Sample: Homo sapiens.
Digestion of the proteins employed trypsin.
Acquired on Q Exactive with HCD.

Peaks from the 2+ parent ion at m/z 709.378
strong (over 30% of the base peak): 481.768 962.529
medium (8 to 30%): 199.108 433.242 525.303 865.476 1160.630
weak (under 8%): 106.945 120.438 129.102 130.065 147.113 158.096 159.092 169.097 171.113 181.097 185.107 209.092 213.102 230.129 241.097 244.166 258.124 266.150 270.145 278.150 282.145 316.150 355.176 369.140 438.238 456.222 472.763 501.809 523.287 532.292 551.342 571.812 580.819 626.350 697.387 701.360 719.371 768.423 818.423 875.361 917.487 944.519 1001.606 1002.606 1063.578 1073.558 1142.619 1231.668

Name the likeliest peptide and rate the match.
WAPTPPAATPPSPK
Confidence: 99%

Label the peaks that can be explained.
129.102: y1-18; 147.113: y1; 159.092: W immonium; 169.097: internal AP; 171.113: internal PT-28; 181.097: internal PT-18; 199.108: internal PT; 230.129: a2; 244.166: y2; 258.124: b2; 266.150: internal PPA; 270.145: internal APT; 282.145: internal PPS; 355.176: b3; 433.242: y9(2+); 456.222: b4; 472.763: y10-18(2+); 481.768: y10(2+); 523.287: y11-18(2+); 525.303: y5; 532.292: y11(2+); 571.812: y12-18(2+); 580.819: y12(2+); 626.350: y6; 697.387: y7; 768.423: y8; 865.476: y9; 944.519: y10-18; 962.529: y10; 1063.578: y11; 1142.619: y12-18; 1160.630: y12; 1231.668: y13

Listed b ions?
b2, b3 and b4.

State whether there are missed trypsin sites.
None.

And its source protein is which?
Nascent polypeptide-associated complex subunit alpha, muscle-specific form (NACA, E9PAV3), residues 961 to 974.